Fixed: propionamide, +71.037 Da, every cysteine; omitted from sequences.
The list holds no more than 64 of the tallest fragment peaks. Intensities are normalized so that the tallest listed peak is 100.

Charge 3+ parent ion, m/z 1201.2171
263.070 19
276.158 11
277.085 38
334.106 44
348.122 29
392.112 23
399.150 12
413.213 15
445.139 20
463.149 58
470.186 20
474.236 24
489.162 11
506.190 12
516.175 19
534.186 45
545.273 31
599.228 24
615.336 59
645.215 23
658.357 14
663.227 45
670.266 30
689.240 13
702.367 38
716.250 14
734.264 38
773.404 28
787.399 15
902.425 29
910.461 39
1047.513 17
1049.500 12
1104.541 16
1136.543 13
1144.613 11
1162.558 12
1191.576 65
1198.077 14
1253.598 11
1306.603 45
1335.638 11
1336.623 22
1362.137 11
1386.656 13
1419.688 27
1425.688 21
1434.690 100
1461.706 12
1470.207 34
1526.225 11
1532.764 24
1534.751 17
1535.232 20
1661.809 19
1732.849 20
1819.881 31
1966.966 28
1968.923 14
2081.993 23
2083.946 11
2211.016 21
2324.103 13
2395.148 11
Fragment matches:
- 276.158: y2
- 615.336: y5
- 702.367: y6
- 773.404: y7
- 910.461: y8
- 1047.513: y9
- 1104.541: y10
- 1191.576: y11
- 1306.603: y12
- 1419.688: y13
- 1532.764: y14
- 1661.809: y15
- 1732.849: y16
- 1819.881: y17
- 1966.966: y18
- 2081.993: y19
- 2211.016: y20
- 2324.103: y21
- 1162.558: y21 2+
- 2395.148: y22
- 1198.077: y22 2+
- 1335.638: y24 2+
- 1434.690: y26 2+
- 1470.207: y27 2+
- 334.106: b3
- 463.149: b4
- 534.186: b5
- 663.227: b6
- 734.264: b7
- 1253.598: y23-NH3 2+
- 1425.688: y26-H2O 2+
- 1461.706: y27-NH3 2+
- 1526.225: y28-NH3 2+
- 399.150: b4-CH4SO
- 445.139: b4-H2O
- 470.186: b5-CH4SO
- 516.175: b5-H2O
- 599.228: b6-CH4SO
- 645.215: b6-H2O
- 670.266: b7-CH4SO
- 716.250: b7-H2O
- 506.190: a5
- 263.070: DM[+15.9949] internal
- 277.085: M[+15.9949]E internal
- 348.122: M[+15.9949]EA internal
- 392.112: DM[+15.9949]E internal
- 474.236: PTFQ internal
- 545.273: PTFQA internal
- 658.357: PTFQAL internal
Possible sequences: {"ADM[+15.9949]EAEAPTFQALEDFSAELIDSGHHASPEIEK": "high"}
Formula: C155H233N39O58S
Precursor error: +2.6 ppm
Explained intensity: 86%
Bonds covered: 25 of 32
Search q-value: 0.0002
Protein match: Spectrin alpha chain, erythrocytic 1 (SPTA1, P02549)
Position in protein: 1336-1368

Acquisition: Species of origin: Homo sapiens. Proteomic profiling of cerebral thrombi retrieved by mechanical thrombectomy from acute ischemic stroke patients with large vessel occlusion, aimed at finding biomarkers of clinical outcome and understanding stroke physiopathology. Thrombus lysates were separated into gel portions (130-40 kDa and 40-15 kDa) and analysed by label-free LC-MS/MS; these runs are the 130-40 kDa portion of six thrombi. The sample: material: cerebral thrombus; clinical group: acute ischemic stroke with large vessel occlusion; treatment: mechanical thrombectomy; extract: gel portion 130-40 kDa, in-gel tryptic digest. Digestion protease: trypsin. Instrument = Q Exactive; fragmentation = HCD.